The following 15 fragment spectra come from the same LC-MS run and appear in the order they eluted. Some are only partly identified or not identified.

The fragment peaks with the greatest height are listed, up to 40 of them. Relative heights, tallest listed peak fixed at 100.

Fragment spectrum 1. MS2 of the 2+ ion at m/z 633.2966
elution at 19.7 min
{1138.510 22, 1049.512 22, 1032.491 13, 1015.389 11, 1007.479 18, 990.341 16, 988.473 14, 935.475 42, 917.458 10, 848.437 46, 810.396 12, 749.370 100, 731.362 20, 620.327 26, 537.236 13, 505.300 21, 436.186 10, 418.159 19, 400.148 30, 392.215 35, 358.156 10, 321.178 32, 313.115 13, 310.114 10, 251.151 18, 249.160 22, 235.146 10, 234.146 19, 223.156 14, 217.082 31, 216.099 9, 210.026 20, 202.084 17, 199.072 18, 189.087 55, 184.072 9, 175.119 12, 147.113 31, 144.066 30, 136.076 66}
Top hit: DTNSVEDIASSK
P(correct): 0.99
Alternatives: -
Mass error: +0.3 ppm; Bond coverage: 10 of 11; Order not shown by the fragments: D1-T2
Assignments: y1 147.113, int(NS-H2O) 184.072, a2 189.087, b2-H2O 199.072, int(NS) 202.084, int(TN) 216.099, b2 217.082, y2 234.146, b3-H2O 313.115, y3 321.178, y4 392.215, b4-H2O 400.148, b4 418.159, y5 505.300, y6 620.327, y7-H2O 731.362, y7 749.370, y8 848.437, y9-H2O 917.458, y9 935.475, y10-NH3 1032.491, y10 1049.512

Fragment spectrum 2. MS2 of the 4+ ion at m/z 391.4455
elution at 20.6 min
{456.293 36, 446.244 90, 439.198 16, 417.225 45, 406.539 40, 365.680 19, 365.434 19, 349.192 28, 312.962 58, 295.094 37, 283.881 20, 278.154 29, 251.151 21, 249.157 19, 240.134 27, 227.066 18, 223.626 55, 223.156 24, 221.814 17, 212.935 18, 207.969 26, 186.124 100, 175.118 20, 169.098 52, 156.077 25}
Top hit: NVDQC(cam)IHIHPAMK
P(correct): 0.90
Alternatives: -
Mass error: +2.3 ppm; Bond coverage: 4 of 12; Order not shown by the fragments: N1-I6, H7-H9, M12-K13
Assignments: int(PA) 169.098, a2 186.124, int(IH-CO) 223.156, y4 2+ 223.626, int(IH) 251.151, y2 278.154, y3 349.192, y7 2+ 417.225, b4-H2O 439.198, y4 446.244

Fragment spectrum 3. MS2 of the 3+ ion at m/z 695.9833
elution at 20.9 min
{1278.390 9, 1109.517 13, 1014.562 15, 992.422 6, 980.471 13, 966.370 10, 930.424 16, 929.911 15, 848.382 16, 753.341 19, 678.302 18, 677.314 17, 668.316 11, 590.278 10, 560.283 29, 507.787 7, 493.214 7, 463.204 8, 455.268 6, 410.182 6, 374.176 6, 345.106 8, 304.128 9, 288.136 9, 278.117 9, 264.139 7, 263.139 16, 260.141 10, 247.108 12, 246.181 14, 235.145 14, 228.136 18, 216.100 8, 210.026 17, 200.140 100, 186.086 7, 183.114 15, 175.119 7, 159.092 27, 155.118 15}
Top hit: NIYNDDNKENIYNDDVK
P(correct): 0.90
Alternatives: -
Mass error: -0.3 ppm; Bond coverage: 7 of 16; Order not shown by the fragments: N1-I2, N4-K8, N10-I11, N13-D15, V16-K17
Assignments: a2 200.140, b2 228.136, y2 246.181, int(NDD) 345.106, b3-NH3 374.176, y5 590.278, y6 753.341, y14 2+ 848.382, y15 2+ 929.911, y8 980.471, y9 1109.517

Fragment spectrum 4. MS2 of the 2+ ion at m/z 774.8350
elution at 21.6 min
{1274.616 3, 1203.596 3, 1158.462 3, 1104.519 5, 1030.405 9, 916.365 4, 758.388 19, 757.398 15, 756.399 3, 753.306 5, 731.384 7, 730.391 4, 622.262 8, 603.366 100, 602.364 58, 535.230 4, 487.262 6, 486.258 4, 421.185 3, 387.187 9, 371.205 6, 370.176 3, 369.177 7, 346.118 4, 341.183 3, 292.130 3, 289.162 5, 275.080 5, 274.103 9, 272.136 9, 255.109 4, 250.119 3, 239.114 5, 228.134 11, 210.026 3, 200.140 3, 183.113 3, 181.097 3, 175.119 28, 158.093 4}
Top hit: INYQNYMSNNC(cam)K
P(correct): 0.90
Alternatives: -
Mass error: +3.7 ppm; Bond coverage: 8 of 11; Order not shown by the fragments: I1-N2, N10-K12
Assignments: a2 200.140, b2 228.134, y3 421.185, y4 535.230, y5 622.262, y6 753.306, y7 916.365, y8 1030.405, y9 1158.462

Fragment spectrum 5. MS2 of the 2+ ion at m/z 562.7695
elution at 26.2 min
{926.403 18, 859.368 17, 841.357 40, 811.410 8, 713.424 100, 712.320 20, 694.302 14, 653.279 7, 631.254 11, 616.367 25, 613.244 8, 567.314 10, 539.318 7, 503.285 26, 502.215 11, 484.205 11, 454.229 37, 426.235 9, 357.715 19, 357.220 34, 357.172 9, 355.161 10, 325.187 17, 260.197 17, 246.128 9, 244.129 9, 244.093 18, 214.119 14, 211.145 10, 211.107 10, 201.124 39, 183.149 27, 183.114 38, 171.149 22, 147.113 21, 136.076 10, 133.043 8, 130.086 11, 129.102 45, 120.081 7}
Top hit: VVC(cam)IDEFDK
P(correct): 0.90
Alternatives: -
Mass error: +2.2 ppm; Bond coverage: 3 of 8; Order not shown by the fragments: C3-I4, D5-D8
Assignments: immonium F 120.081, y1-H2O 129.102, y1-NH3 130.086, immonium C(cam) 133.043, y1 147.113, a2 171.149, y2-H2O 244.129, y5 653.279, y7 926.403
Probably co-isolated: EVEDKEEIPINELK [z=3] - y2 260.197, y4 503.285, y5 616.367, y6 713.424, b7 859.368

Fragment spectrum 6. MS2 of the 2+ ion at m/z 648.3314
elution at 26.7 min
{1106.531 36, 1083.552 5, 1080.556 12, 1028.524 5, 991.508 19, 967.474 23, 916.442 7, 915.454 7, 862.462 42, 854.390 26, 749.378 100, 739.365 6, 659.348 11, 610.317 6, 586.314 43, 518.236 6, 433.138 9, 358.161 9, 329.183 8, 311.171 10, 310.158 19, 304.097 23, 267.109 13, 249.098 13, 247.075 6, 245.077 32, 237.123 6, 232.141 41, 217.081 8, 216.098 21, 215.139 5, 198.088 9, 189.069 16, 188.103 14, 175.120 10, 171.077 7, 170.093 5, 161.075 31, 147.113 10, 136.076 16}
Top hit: NTLIDETNFTK
P(correct): 0.99
Alternatives: -
Mass error: +6.0 ppm; Bond coverage: 6 of 10; Order not shown by the fragments: N1-T2, T7-T10
Assignments: y1 147.113, a2 188.103, b2-H2O 198.088, b2 216.098, b3-H2O 311.171, b3 329.183, int(IDE) 358.161, y5 610.317, y6 739.365, y7 854.390, y8 967.474, y9 1080.556

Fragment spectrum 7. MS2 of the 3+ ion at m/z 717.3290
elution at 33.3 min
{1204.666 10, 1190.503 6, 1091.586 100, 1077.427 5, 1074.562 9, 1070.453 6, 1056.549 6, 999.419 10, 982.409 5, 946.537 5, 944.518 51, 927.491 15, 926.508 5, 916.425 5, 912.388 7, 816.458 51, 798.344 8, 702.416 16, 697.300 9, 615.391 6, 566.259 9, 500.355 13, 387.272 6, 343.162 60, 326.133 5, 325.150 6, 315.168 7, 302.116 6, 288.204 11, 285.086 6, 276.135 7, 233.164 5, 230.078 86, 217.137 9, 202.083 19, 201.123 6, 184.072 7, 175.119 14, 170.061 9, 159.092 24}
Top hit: WDLNKFEFASNTMNSSMK
P(correct): 0.90
Alternatives: -
Mass error: +2.0 ppm; Bond coverage: 7 of 17; Order not shown by the fragments: W1-D2, L3-F8, N14-K18
Assignments: immonium W 159.092, b2 302.116, y5 566.259, y6 697.300, y7 798.344, y8 912.388, b7-NH3 916.425, y9 999.419, y10 1070.453
Probably co-isolated: NDIFQNSDLVLR [z=2] - y1 175.119, b2 230.078, y2 288.204, b3 343.162, y3 387.272, y4 500.355, y6 702.416, y7 816.458, y8 944.518, y9 1091.586, y10 1204.666

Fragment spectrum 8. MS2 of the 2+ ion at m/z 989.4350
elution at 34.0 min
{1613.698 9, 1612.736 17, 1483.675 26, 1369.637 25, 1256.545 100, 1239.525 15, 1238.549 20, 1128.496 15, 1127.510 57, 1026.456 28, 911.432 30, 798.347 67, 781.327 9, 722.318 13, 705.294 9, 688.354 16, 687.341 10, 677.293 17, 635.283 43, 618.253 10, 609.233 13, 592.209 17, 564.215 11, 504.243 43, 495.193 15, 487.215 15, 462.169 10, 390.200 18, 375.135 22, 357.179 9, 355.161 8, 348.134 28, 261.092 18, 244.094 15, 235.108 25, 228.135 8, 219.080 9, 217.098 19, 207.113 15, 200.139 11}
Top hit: FSMENIETDIYMNNEK
P(correct): 0.99
Alternatives: -
Mass error: +3.0 ppm; Bond coverage: 12 of 15; Order not shown by the fragments: F1-S2, N14-K16
Assignments: int(NI-CO) 200.139, a2 207.113, b2-H2O 217.098, int(SM) 219.080, int(NI) 228.135, b2 235.108, int(EN) 244.094, int(ME) 261.092, b3-H2O 348.134, int(ENI) 357.179, int(MEN) 375.135, y3 390.200, int(SMEN) 462.169, y4-NH3 487.215, b4 495.193, y4 504.243, b5-NH3 592.209, b5 609.233, y5-NH3 618.253, y5 635.283, b6-NH3 705.294, b6 722.318, y6-NH3 781.327, y6 798.347, y7 911.432, y8 1026.456, y9 1127.510, y10-H2O 1238.549, y10-NH3 1239.525, y10 1256.545, y11 1369.637, y12 1483.675, y13 1612.736

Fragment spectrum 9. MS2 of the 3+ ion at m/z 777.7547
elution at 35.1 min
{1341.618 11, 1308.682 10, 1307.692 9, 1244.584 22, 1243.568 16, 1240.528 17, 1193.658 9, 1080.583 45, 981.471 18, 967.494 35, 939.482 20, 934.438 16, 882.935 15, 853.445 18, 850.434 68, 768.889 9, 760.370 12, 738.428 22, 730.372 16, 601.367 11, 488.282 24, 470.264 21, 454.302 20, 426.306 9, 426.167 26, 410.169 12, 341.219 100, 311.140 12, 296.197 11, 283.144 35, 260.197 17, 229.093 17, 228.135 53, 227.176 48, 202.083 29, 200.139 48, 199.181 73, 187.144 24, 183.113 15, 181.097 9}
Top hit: ILNLLNNNDNIINDHINNLK
P(correct): 0.99
Alternatives: -
Mass error: +3.4 ppm; Bond coverage: 14 of 19; Order not shown by the fragments: N8-D9, L19-K20
Assignments: a2 199.181, int(LN-CO) 200.139, b2 227.176, int(LN) 228.135, int(NN) 229.093, y2 260.197, b3 341.219, a4 426.306, b4 454.302, y4 488.282, y5 601.367, y6 738.428, y13-NH3 2+ 760.370, y13 2+ 768.889, y7 853.445, y15 2+ 882.935, y16 2+ 939.482, y8 967.494, y9 1080.583, y10 1193.658, y11 1307.692

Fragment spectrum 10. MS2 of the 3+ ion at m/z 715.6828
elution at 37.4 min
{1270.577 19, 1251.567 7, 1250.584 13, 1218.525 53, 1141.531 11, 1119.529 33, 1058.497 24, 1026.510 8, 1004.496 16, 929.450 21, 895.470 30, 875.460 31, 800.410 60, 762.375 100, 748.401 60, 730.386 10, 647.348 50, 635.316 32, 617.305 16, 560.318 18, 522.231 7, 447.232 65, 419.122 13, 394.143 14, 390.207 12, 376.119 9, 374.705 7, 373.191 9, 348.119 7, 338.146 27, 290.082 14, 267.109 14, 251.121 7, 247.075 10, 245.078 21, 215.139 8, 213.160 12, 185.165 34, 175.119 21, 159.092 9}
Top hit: EHAPSIIFMDEIDSIGSQR
P(correct): 0.98
Alternatives: -
Mass error: +2.7 ppm; Bond coverage: 15 of 18; Order not shown by the fragments: E1-H2, P4-S5, S17-Q18
Assignments: y1 175.119, int(DE) 245.078, int(MD) 247.075, b2 267.109, b3 338.146, b7 2+ 374.705, int(MDE) 376.119, y3 390.207, int(FMD) 394.143, y4 447.232, b5 522.231, y5 560.318, b6-H2O 617.305, b6 635.316, y6 647.348, b7-H2O 730.386, b7 748.401, y7 762.375, y8 875.460, b8 895.470, y9 1004.496, b9 1026.510, y10 1119.529, b10 1141.531, y11 1250.584, b11 1270.577

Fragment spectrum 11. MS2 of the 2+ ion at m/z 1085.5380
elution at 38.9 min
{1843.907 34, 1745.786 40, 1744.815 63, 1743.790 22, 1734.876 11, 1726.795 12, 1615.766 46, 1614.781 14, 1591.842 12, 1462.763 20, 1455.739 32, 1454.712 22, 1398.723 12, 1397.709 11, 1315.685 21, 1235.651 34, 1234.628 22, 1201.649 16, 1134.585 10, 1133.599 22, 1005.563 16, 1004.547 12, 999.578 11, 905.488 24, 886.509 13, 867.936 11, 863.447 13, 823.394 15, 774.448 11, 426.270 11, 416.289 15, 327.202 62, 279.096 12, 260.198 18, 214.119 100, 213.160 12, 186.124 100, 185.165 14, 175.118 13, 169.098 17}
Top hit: NVMSFEFNSDIQNDIGVIK
P(correct): 0.90
Alternatives: -
Mass error: +9.3 ppm; Bond coverage: 8 of 18; Order not shown by the fragments: N1-V2, M3-E6, S9-D10, Q12-I15, G16-V17, I18-K19
Assignments: a2 186.124, b2 214.119, y2 260.198, y4 416.289, y8 886.509, y9 999.578, y11 1201.649, y12 1315.685, y13 1462.763
Probably co-isolated: NVLVEC(cam)GYTEVMTNALLSR [z=2] - y1 175.118, b3 327.202, b4 426.270, y7 774.448, y8 905.488, y10 1133.599, y12 1397.709

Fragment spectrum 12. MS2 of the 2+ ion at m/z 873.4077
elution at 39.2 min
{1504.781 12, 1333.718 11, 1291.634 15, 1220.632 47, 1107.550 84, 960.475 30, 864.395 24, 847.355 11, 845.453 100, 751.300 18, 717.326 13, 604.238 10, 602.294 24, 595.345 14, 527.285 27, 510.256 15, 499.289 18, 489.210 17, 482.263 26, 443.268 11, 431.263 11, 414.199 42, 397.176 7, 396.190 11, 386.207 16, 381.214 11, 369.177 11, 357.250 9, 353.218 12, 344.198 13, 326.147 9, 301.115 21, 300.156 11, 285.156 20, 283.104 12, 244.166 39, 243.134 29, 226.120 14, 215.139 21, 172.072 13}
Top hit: NDPQSTMSLLDYFSK
P(correct): 0.60
Alternatives: -
Assignments: y3 381.214, prec-H2O 2+ 864.395, y11 1291.634
Probably co-isolated: IEGNLIFDPNNYLPK [z=2] - b2 243.134, y2 244.166, b3 300.156, y3 357.250, b4 414.199, b5 527.285, y7 845.453, y8 960.475, y9 1107.550, y10 1220.632, y11 1333.718, y13 1504.781

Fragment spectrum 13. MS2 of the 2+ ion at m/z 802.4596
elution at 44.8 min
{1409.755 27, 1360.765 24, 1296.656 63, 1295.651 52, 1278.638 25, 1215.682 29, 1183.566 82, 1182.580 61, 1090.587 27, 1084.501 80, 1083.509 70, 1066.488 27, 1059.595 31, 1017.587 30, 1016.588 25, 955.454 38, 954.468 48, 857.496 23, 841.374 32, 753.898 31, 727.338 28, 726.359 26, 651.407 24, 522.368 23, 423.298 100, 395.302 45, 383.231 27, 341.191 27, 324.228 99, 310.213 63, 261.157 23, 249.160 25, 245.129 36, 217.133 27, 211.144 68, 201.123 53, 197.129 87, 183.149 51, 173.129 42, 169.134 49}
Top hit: SIISIINLNDFINK
P(correct): 0.60
Alternatives: -
Assignments: a2 173.129, b2 201.123, y2 261.157, b4-H2O 383.231, y9 1090.587

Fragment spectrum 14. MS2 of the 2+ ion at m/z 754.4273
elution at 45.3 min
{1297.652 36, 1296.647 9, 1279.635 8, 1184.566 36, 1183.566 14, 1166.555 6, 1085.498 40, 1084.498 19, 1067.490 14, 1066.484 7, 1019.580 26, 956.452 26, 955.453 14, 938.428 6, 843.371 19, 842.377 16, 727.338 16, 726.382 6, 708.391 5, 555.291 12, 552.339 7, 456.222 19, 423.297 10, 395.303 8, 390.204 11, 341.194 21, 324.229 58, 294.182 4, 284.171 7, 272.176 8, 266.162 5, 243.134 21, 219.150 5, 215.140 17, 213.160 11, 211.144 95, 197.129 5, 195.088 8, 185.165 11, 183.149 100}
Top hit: ELFVPTISVLDFK
P(correct): 0.90
Alternatives: -
Mass error: +4.4 ppm; Bond coverage: 5 of 12; Order not shown by the fragments: E1-L2, P5-I7, S8-D11, F12-K13
Assignments: a2 215.140, b2 243.134, y2 294.182, b3 390.204, y6 708.391, y9 1019.580

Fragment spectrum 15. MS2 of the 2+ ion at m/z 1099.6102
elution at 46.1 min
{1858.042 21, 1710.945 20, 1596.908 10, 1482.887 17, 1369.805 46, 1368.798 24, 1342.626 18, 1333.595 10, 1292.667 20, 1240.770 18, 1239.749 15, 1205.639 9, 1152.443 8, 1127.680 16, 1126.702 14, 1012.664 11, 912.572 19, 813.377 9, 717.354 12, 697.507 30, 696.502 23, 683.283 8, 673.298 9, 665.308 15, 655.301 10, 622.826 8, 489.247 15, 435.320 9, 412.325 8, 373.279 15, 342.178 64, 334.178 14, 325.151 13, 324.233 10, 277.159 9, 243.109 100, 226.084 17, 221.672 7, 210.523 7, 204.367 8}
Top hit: NQVFNNIELDVSEPLILLK
P(correct): 0.90
Alternatives: -
Mass error: +2.9 ppm; Bond coverage: 8 of 18; Order not shown by the fragments: N1-Q2, N5-I7, L9-V11, S12-E13, P14-I16, L17-K19
Assignments: b2-NH3 226.084, b2 243.109, b3-NH3 325.151, b3 342.178, y3 373.279, b4 489.247, y6 696.502, b7-NH3 813.377, y8 912.572, y11 1239.749, y12 1368.798
Probably co-isolated: LYGISMEISSILNITENSSK [z=2] - b3 334.178, y6 665.308, y11 1205.639, y12 1292.667

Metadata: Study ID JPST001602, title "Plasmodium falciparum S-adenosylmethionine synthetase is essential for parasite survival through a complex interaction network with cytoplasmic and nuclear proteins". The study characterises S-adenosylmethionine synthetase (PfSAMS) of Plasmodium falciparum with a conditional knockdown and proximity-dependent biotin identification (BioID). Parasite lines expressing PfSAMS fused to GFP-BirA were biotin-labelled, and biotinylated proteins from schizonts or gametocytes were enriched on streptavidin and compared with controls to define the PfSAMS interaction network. Conditions of this sample: organism: Plasmodium falciparum; strain: NF54; extract: streptavidin pull-down of biotinylated proteins; method: nanoLC-MS/MS Orbitrap Exploris 480 DDA positive mode. Protein cleavage by trypsin. The data were collected using HCD fragmentation.